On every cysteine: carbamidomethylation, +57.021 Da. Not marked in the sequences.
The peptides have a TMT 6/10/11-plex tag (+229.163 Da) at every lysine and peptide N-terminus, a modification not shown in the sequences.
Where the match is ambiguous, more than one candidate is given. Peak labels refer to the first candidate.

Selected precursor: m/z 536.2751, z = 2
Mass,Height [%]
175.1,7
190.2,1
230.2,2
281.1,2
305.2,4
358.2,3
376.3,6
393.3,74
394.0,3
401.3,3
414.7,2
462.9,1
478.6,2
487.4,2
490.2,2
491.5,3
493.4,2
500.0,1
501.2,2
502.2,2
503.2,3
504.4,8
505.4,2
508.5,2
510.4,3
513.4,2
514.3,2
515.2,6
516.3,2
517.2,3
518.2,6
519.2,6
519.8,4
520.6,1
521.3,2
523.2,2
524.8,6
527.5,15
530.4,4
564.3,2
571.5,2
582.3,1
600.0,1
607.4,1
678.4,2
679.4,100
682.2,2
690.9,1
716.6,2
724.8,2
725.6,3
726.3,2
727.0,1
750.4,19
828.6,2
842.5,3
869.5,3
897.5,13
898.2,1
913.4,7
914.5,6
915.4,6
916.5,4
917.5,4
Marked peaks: y1+ +R (175.1), y3+ +AF (393.3), b2+ +GN (401.3), b3+ +Y (564.3), b4+ +D (679.4), b5+ +A (750.4), b6+ +F (897.5), y2-NH3+ (305.2), y3-NH3+ (376.3), a6+ (869.5), precursor-H2O++ (527.5)
Likeliest peptide: GNYDAFR
Confidence: 0.95
Modifications: only the fixed ones
Elemental formula: C45[13C]4H71N12[15N]O14
Calculated monoisotopic mass: 1070.5348 Da
Precursor mass error: +0.8 ppm
Bond coverage: 5 of 6
From protein: Serrate RNA effector molecule homolog (SRRT, Q9BXP5)
Location: 834-840
Taxon: Homo sapiens

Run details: The sample was sourced from Homo sapiens. Conditions of this sample: run type: fraction series; strain: Jurkat; material: cells; health: T-cell acute lymphoblastic leukemia cell line; time: 4 hours; tmt channels: vehicle (DMSO) x3, ALV1 1 µM, ALV2 1 µM; fraction: 11. Enzyme: trypsin. Which instrument and fragmentation? Orbitrap Fusion Lumos and CID. Fragment tolerance: 0.5 m/z.